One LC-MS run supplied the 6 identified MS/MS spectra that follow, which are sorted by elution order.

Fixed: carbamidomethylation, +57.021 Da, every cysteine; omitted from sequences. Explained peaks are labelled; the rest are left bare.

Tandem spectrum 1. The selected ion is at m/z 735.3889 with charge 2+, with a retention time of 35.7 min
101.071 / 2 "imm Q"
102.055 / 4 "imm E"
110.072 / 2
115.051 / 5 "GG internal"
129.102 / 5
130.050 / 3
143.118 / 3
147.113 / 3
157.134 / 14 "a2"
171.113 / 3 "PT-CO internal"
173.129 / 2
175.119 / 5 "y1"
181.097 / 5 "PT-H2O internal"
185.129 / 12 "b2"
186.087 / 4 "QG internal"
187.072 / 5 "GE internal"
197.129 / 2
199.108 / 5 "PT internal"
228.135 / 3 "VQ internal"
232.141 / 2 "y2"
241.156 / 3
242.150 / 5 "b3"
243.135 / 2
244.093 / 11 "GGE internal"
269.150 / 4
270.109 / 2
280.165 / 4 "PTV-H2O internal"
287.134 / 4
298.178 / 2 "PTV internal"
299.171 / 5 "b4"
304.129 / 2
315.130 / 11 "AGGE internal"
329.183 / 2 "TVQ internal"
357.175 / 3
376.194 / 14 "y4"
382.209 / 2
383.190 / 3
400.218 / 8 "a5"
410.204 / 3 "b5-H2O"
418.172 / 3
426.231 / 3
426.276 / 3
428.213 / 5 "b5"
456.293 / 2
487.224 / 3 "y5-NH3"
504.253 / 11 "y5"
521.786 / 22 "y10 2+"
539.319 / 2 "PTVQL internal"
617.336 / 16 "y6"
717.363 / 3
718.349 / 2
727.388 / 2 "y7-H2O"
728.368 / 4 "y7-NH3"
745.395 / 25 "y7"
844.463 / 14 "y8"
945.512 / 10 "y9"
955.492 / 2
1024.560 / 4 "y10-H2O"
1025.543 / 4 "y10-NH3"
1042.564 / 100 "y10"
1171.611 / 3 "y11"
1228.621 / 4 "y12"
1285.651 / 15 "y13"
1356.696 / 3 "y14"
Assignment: LAGGEPTVQLQGSGR (99%)

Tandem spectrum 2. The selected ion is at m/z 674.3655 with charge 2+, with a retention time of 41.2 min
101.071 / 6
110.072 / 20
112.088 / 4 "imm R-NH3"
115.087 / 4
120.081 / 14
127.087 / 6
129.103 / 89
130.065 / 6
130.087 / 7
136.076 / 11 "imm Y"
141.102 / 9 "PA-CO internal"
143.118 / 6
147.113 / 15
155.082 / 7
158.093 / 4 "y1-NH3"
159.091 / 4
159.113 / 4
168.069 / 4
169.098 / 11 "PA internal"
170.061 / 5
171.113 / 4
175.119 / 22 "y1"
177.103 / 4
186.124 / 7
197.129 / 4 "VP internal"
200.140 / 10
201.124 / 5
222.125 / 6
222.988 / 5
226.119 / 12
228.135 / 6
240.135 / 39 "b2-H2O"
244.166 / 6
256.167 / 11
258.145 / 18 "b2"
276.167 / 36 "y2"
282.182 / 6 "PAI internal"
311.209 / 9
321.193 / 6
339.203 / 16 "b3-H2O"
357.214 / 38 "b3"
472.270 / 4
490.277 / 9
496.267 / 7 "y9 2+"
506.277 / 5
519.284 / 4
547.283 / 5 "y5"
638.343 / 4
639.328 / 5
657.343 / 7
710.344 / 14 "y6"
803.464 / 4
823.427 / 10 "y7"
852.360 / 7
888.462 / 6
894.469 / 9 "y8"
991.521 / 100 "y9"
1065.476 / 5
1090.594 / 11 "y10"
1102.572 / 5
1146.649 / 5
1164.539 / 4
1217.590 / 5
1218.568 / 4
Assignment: EKVPAIYGVDTR (99%)

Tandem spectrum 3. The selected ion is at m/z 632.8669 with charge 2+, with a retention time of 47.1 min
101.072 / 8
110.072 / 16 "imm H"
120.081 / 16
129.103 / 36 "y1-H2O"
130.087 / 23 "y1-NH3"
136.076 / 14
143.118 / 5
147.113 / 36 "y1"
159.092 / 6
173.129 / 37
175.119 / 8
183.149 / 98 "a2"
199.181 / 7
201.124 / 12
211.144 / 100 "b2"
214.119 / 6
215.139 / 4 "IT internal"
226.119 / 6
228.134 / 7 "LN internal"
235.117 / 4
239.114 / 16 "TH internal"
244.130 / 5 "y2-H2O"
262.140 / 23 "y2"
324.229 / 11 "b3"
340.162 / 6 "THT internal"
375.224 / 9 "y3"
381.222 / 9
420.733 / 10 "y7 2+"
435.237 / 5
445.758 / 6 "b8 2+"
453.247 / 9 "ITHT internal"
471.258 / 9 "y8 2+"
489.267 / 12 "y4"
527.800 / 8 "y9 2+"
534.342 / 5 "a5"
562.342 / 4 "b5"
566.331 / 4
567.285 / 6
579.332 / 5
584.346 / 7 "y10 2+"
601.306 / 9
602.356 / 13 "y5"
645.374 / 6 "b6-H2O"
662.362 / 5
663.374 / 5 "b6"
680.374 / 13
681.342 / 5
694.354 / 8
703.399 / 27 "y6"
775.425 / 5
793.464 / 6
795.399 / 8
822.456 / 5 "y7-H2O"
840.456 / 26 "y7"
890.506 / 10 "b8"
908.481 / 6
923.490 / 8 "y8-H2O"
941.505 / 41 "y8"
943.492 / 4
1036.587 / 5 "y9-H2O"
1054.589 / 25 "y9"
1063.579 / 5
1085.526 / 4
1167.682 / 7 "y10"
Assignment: PLITHTLNLDK (99%)

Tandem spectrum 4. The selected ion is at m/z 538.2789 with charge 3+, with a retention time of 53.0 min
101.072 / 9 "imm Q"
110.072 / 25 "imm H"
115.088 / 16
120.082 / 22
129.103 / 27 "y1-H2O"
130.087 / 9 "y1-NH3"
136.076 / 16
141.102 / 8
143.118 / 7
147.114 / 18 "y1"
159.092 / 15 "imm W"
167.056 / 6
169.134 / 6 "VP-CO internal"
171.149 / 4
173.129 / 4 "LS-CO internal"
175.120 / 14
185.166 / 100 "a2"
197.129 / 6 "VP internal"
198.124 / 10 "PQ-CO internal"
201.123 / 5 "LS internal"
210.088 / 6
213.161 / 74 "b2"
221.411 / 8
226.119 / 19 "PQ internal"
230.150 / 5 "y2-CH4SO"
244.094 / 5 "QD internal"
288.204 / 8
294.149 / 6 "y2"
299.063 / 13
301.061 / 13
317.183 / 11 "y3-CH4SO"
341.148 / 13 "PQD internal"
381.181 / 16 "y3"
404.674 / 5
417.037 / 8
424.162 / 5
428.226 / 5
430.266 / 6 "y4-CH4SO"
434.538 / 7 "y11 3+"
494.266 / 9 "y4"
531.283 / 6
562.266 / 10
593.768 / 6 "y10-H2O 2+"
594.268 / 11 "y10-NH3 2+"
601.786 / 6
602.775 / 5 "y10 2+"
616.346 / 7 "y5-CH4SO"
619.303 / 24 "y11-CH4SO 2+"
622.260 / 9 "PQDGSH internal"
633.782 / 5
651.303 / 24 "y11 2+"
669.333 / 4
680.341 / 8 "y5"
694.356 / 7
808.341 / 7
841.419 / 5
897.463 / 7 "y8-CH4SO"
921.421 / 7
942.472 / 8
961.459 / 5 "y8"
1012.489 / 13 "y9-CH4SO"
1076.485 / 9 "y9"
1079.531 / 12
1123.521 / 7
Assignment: LVVPQDGSHWLSM[Oxidation]K (99%)

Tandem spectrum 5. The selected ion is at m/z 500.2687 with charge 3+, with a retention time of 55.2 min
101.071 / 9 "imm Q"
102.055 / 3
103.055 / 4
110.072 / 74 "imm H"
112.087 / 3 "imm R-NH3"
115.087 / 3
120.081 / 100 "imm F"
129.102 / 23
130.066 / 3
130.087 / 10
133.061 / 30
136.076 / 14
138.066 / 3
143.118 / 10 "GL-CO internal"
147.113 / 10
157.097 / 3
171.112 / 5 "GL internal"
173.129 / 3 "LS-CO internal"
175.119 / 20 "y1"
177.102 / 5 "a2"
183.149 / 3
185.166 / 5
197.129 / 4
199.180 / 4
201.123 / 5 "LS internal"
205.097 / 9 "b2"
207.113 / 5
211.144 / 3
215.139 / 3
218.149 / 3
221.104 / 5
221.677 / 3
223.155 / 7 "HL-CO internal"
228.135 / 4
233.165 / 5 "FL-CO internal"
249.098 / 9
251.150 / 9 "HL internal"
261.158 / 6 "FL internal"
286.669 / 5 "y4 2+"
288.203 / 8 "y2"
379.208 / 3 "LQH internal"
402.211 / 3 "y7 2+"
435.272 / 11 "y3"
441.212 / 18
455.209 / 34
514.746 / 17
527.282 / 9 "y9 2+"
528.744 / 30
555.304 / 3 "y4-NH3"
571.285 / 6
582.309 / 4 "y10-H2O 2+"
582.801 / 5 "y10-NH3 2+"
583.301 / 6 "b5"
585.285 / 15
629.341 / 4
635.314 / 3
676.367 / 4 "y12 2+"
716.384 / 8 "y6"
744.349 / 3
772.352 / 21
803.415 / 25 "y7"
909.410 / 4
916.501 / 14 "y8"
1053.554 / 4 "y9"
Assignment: FGLQHLSSGHFLR (99%)

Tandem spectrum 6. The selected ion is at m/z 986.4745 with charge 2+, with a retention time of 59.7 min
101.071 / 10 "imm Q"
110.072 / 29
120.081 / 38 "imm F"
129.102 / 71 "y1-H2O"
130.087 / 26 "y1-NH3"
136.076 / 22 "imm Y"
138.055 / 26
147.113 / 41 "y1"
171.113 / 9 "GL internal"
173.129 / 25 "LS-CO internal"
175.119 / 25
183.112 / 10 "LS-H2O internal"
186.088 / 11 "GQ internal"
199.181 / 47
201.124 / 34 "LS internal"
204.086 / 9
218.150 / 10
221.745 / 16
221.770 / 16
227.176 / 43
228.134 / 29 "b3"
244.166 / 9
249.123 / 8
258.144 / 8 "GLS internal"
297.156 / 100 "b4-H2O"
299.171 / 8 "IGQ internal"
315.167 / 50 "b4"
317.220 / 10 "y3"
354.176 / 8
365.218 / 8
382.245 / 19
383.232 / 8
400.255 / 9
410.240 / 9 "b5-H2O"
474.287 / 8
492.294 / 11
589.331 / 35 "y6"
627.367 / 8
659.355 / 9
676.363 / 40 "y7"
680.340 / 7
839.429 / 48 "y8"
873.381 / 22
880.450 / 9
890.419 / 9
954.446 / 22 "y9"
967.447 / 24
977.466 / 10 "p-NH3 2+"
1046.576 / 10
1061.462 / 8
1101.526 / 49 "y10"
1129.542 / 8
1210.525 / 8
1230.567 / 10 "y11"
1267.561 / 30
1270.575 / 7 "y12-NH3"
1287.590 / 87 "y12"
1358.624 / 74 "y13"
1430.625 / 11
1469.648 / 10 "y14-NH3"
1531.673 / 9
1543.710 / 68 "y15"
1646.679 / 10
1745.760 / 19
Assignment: GGLSIGQAGEFDYSGSQAVK with an M+1 precursor (90%)

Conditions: Sample: Homo sapiens. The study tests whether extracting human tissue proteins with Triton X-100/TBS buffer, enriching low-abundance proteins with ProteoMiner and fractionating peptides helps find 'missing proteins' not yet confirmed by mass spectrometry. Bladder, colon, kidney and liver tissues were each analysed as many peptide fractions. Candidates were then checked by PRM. Sample details: material: liver tissue; method: LC-MS/MS, Q Exactive HF. Spectra were acquired by HCD fragmentation.